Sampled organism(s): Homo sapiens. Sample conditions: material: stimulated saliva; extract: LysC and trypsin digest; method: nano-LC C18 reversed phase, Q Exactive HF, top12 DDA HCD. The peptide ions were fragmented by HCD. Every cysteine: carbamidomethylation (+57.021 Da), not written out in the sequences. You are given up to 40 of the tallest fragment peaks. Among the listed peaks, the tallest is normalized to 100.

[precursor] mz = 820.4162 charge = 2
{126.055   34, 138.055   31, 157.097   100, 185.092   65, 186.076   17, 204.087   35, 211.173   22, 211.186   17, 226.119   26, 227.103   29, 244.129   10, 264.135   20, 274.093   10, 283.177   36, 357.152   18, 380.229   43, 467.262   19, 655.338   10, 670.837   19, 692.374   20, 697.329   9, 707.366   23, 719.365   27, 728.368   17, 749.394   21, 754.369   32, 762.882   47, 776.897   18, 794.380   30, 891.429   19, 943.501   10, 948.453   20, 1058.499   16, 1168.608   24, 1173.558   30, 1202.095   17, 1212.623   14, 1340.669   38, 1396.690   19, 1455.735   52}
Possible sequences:
* SPPGKPQGPPPQGGNQP (firm, 99%)
PTMs: none
Error: +3.9 ppm
Explained intensity: 69%
Bonds covered: 10 of 16
Observed mass: 1638.818 Da
Order not fixed by the main ion series: P3-K5, P6-Q7, P11-Q12, G13-N15
Ion assignments:
y2: 244.129
y7: 697.329
y8: 794.380
y9: 891.429
y10: 948.453
y12: 1173.558
y15: 1455.735
y15^2: 728.368
y16^2: 776.897
b2: 185.092
b5: 467.262
b7: 692.374
b8: 749.394
b10: 943.501
b12: 1168.608
b15: 1396.690
b16^2: 762.882
y2-H2O: 226.119
y2-NH3: 227.103
b3-H2O: 264.135
b16-NH3^2: 754.369
a2: 157.097
int PGK: 283.177
int QGGN: 357.152
int PPGK: 380.229